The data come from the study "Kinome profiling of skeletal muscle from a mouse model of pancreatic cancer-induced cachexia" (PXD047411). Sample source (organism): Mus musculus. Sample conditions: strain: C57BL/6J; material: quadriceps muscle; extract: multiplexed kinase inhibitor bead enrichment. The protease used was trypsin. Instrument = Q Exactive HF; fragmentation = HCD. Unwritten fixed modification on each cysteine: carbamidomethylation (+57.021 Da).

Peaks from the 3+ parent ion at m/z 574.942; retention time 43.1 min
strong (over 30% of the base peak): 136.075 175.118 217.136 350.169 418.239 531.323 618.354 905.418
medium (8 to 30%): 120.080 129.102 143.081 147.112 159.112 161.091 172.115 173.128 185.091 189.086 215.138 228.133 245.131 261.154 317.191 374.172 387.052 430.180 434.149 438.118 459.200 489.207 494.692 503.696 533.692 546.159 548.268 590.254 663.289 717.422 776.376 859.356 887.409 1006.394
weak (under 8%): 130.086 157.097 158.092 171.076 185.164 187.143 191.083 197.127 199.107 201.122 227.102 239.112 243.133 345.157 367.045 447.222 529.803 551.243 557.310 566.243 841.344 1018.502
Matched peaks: 175.118 [y1 +R], 317.191 [y3 +AA], 418.239 [y4 +T], 531.323 [y5 +I], 618.354 [y6 +S], 717.422 [y7 +V], 189.086 [b2 +TS], 489.207 [b4 +YH], 590.254 [b5 +T], 859.356 [b8 +PGD], 430.180 [b8++], 1006.394 [b9 +M[+15.9949]], 503.696 [b9++], 158.092 [y1-NH3], 1018.502 [y10-H2O], 171.076 [b2-H2O], 841.344 [b8-H2O], 494.692 [b9-H2O++], 161.091 [a2], 143.081 [int(AA)], 173.128 [int(SI-CO)], 187.143 [int(IT-CO)], 197.127 [int(IT-H2O)], 199.107 [int(TP)], 201.122 [int(SI)], 215.138 [int(IT)], 239.112 [int(HT)], 447.222 [int(M[+15.9949]VSI)], 136.075 [imm. Y]
ID: TSYHTPGDM[+15.9949]VSITAAR 99%
PTMs: oxidation on M9 | Calculated monoisotopic mass: 1721.8043 Da | Share of listed intensity explained: 52% | Bond coverage: 10 of 15 | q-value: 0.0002 | Source protein: Nebulin (Neb, A0A571BF58) | Position in protein: 1374-1389 | Species: Mus musculus | Order not shown by the fragments: T1-S2, Y3-H4, P6-D8